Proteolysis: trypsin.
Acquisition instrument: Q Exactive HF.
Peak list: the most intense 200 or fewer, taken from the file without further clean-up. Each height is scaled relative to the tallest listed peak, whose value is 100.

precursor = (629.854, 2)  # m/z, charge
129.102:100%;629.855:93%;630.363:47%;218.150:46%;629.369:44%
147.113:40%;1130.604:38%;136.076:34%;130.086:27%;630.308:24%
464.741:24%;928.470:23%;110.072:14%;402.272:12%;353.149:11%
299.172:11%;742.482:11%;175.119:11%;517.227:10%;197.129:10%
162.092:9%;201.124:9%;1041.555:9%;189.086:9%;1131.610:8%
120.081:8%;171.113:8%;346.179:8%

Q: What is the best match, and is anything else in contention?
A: KSN(deam)GEILNAIAK 90%

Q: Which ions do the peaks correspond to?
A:
129.102,y1-H2O
629.855,prec²⁺
218.150,y2
147.113,y1
1130.604,y11
130.086,y1-NH3
464.741,b9²⁺
928.470,b9
402.272,y4
299.172,int. LNA
742.482,y7
517.227,b5
201.124,y2-NH3
1041.555,b10
1131.610,y11+i